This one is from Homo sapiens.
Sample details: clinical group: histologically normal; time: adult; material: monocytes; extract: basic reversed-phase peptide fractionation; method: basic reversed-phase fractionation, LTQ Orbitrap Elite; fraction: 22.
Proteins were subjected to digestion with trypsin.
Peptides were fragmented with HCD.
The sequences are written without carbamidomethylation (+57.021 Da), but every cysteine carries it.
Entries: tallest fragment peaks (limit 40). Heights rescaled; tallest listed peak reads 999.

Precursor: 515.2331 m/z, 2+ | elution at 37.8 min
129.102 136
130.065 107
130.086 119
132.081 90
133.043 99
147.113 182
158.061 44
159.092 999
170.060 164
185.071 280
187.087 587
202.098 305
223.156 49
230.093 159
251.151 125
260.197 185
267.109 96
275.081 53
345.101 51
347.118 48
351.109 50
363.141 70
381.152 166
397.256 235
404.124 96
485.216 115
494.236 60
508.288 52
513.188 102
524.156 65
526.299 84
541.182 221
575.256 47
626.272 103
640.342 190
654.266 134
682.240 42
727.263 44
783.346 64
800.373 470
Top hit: [Carbamyl]-WCNEHLK
Estimated probability: 0.99
Precursor mass error: +1.8 ppm | Neutral mass: 1028.452 Da | Order taken from the database: none
Fragment annotation: y1-H2O (129.102) | y1-NH3 (130.086) | imm. C(cam) (133.043) | y1 (147.113) | imm. W (159.092) | a1 (202.098) | internal HL-CO (223.156) | b1 (230.093) | internal HL (251.151) | y2 (260.197) | internal EH (267.109) | internal CN (275.081) | internal NEH-H2O (363.141) | internal NEH (381.152) | y3 (397.256) | internal CNE (404.124) | internal NEHL (494.236) | y4-H2O (508.288) | y4 (526.299) | internal CNEH (541.182) | y5 (640.342) | y6-NH3 (783.346) | y6 (800.373)